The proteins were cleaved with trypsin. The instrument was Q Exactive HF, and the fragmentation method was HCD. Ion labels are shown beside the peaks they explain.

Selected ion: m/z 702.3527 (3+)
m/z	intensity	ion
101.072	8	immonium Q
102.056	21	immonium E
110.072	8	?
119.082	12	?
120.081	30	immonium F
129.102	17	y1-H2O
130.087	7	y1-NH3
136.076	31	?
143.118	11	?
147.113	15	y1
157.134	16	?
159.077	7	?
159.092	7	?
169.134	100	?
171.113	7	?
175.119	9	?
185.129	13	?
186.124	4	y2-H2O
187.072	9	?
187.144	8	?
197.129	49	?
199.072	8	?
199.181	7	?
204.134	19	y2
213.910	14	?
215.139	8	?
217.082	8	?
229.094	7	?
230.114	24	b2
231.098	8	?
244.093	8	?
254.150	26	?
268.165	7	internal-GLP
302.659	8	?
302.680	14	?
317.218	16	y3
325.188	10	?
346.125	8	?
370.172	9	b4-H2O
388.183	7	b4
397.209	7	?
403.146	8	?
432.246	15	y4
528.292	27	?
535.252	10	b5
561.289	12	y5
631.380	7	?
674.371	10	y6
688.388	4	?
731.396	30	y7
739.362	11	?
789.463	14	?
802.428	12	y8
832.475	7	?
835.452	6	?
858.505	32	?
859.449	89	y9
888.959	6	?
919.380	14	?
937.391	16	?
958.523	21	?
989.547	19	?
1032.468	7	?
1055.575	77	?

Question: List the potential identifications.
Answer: TQSAFSEDGLPIGAGLEDLGK
Match probability: 0.99
Also possible: none in contention

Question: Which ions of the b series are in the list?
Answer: b2, b4 and b5.

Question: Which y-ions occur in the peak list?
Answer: y1, y2, y3, y4, y5, y6, y7, y8 and y9.